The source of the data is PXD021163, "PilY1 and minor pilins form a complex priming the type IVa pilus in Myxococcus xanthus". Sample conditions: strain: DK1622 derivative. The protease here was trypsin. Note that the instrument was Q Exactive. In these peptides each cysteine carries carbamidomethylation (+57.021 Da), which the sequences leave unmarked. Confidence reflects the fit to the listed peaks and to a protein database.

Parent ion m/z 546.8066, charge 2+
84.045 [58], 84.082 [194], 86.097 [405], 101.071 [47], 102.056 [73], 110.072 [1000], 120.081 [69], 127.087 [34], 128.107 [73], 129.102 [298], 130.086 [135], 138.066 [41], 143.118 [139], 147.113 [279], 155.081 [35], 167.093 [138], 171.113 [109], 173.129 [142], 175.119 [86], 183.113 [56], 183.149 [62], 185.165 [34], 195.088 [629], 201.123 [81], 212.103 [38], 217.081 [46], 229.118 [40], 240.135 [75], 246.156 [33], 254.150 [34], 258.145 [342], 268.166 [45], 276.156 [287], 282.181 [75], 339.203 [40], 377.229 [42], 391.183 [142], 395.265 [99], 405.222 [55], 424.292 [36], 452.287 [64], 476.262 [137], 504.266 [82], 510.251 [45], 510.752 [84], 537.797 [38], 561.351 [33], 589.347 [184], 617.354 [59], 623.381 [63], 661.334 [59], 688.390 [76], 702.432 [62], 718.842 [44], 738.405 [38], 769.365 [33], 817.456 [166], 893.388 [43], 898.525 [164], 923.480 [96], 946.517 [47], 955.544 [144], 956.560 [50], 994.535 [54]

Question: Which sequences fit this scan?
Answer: HGPIALIDEK
Assignment confidence: 0.99

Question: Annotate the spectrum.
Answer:
84.045  immonium E-H2O
84.082  immonium K-NH3
86.097  immonium L/I
102.056  immonium E
110.072  immonium H
127.087  internal GP-CO
129.102  y1-H2O
130.086  y1-NH3
147.113  y1
155.081  internal GP
167.093  a2
195.088  b2
201.123  internal ID-CO
229.118  internal ID
258.145  y2-H2O
268.166  internal GPI
276.156  y2
282.181  internal PIA
339.203  internal GPIA
377.229  a4
391.183  y3
395.265  internal PIAL
405.222  b4
476.262  b5
504.266  y4
537.797  p-H2O++
561.351  a6
589.347  b6
617.354  y5
623.381  internal PIALID
688.390  y6
702.432  b7
817.456  b8
898.525  y8
955.544  y9

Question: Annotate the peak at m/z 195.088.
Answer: Ion b2 is the peak at m/z 195.088: the first 2 residues (HG), charge 1+.

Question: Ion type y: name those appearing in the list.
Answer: y1, y2, y3, y4, y5, y6, y8 and y9.

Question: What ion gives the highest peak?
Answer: The signal at m/z 110.072 corresponds to immonium H, namely the immonium ion of histidine.